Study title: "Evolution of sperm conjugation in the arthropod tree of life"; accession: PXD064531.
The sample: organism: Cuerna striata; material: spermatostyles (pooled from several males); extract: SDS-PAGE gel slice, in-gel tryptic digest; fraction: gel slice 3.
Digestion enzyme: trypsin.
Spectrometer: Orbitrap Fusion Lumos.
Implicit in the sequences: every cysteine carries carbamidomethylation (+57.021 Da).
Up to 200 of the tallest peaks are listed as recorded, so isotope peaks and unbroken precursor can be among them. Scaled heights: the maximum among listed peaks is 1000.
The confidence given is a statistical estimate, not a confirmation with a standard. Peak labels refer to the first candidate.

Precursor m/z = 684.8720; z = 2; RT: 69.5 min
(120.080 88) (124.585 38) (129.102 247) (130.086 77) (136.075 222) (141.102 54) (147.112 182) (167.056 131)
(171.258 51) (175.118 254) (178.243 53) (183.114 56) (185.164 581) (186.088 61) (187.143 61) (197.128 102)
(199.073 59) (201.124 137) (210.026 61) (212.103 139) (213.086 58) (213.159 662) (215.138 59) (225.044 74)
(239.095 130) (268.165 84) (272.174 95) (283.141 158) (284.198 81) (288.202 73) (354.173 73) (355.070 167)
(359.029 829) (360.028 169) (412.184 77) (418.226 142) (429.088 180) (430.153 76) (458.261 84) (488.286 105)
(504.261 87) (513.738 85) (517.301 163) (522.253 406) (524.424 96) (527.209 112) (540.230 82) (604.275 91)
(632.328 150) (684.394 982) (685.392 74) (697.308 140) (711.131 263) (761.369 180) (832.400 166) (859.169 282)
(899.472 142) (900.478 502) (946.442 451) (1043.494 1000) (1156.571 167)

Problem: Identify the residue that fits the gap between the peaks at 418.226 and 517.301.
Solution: Difference 99.075, in line with valine (V) (residue mass 99.068).

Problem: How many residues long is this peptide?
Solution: Number of residues: 13.

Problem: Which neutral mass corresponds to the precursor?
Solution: Take the m/z, subtract 1.00728, multiply what remains by 2, and you get 1367.729 Da.

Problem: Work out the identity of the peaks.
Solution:
m/z 147.11: y1
m/z 418.23: y4
m/z 517.30: y5
m/z 632.33: y6
m/z 761.37: y7
m/z 832.40: y8
m/z 946.44: y9
m/z 1043.49: y10
m/z 522.25: y10²⁺
m/z 1156.57: y11
m/z 213.16: b2
m/z 129.10: y1-H2O
m/z 130.09: y1-NH3
m/z 513.74: y10-NH3²⁺
m/z 185.16: a2
m/z 186.09: internal NA
m/z 212.10: internal PN
m/z 283.14: internal PNA
m/z 412.18: internal PNAE
m/z 430.15: internal NAED
m/z 527.21: internal PNAED

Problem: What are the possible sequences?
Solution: IVLPNAEDVAAEK
P(correct): 99%
Runners-up: none in contention

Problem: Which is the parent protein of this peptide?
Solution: Thymosin beta (g.14287, A0A1B6GME8, Cuerna arida), residues 73 to 85.